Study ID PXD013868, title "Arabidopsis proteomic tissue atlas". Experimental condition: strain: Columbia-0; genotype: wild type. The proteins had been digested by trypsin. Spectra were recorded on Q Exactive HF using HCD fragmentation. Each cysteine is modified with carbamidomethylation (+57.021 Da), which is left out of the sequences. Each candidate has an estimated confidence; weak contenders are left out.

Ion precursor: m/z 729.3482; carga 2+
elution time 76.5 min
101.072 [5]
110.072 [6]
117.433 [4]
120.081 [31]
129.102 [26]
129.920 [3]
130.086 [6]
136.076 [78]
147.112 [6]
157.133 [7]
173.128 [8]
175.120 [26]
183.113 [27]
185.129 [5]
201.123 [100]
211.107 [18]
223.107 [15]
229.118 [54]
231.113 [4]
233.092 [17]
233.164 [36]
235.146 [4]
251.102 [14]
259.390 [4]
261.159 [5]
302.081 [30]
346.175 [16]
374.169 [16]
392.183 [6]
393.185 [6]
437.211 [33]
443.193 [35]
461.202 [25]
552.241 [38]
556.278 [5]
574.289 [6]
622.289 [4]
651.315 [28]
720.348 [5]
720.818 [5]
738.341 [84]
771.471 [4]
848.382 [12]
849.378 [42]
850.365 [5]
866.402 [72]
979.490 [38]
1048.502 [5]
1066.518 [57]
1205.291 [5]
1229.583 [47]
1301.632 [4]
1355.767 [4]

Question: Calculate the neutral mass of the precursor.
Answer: Using (m/z − 1.00728) × 2, the mass is 1456.682 Da.

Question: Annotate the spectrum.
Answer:
101.072: Imm-Q
120.081: Imm-F
136.076: Imm-Y
175.120: y1
201.123: a2
211.107: b2-H2O
223.107: YS-CO internal
229.118: b2
233.092: YS-H2O internal
251.102: YS internal
374.169: b3-H2O
392.183: b3
437.211: y3
461.202: b4-H2O
552.241: y4
574.289: b5-H2O
651.315: y5
738.341: y6
848.382: y7-H2O
849.378: y7-NH3
866.402: y7
979.490: y8
1048.502: y9-H2O
1066.518: y9
1229.583: y10

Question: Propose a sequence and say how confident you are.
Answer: {"EVYSLQSVDFDR": 0.99}

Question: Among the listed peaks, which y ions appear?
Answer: y1, y3, y4, y5, y6, y7, y8, y9 and y10.